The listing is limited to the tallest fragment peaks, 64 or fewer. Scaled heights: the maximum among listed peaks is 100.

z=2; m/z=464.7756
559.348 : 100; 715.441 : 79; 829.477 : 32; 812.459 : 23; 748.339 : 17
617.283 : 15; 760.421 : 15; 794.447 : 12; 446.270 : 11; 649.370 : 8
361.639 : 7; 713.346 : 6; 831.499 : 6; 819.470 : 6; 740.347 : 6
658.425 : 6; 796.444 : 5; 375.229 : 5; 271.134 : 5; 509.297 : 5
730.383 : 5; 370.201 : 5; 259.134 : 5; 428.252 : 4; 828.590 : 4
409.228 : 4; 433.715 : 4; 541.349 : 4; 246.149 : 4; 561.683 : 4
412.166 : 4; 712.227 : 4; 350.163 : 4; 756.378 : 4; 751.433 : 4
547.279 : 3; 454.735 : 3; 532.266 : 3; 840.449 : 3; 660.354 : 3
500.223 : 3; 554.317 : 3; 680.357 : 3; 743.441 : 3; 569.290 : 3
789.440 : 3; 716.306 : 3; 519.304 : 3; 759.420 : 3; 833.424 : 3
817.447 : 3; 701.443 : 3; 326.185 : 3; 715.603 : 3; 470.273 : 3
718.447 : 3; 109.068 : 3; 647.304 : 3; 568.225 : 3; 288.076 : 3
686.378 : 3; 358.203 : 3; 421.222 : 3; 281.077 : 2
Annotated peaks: 375.229 is y3 +VTR; 446.270 is y4 +A; 559.348 is y5 +L; 658.425 is y6 +V; 715.441 is y7 +G; 829.477 is y8 +N; 271.134 is b3 +VNG; 370.201 is b4 +V; 554.317 is b6 +LA; 259.134 is y2-NH3; 358.203 is y3-NH3; 428.252 is y4-H2O; 541.349 is y5-H2O; 812.459 is y8-NH3
Matches:
1. VNGVLAVTR [very strong, 99%]
Formula: C40H73N13O12 | Calculated mass: 927.5502 Da | Precursor error: -14.5 ppm | Cleavages seen: 6 of 8 | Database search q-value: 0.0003 | Protein's organism: Periconia digitata | Observed mass: 927.537 Da | Order taken from the database: V7-R9

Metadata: The sample was obtained from Periconia digitata. Sample conditions: strain: Y3 (CNCM I-4278); material: mycelium. Proteolytic enzyme: trypsin. Note that the instrument was timsTOF Pro.